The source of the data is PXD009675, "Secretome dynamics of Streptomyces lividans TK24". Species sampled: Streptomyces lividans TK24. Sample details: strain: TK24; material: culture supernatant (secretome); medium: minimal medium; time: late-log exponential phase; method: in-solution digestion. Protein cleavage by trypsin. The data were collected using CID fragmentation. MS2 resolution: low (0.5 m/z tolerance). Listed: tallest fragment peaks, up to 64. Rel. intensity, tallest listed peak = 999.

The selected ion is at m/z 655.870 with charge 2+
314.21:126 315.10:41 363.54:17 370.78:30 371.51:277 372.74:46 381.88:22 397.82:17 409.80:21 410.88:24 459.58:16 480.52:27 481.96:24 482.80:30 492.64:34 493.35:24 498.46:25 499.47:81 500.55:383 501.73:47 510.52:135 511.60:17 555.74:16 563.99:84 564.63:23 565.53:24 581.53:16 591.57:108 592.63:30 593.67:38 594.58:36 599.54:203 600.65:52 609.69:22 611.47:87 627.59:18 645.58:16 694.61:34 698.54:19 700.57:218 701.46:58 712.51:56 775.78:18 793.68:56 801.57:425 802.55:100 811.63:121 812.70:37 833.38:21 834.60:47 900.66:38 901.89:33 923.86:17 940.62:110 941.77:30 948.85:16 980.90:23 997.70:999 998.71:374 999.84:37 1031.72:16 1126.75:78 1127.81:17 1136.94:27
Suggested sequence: LAEPVTTVEPVR
Estimated probability: 99%
PTMs: none
Chemical formula: C58H99N15O19
Calculated mass: 1309.7242 Da
Explained intensity: 81%
Backbone bonds with an ion: 8 of 11
Species: Streptomyces lividans
Matched peaks:
314.21: b3
371.51: y3
499.47: y9++
500.55: y4
501.73: y4 isotope
510.52: b5
511.60: b5 isotope
563.99: y10++
599.54: y5
600.65: y5 isotope
611.47: b6
694.61: b7-H2O
700.57: y6
701.46: y6 isotope
712.51: b7
793.68: b8-H2O
801.57: y7
802.55: y7 isotope
811.63: b8
812.70: b8 isotope
900.66: y8
940.62: b9
941.77: b9 isotope
997.70: y9
998.71: y9 isotope
1126.75: y10
1127.81: y10 isotope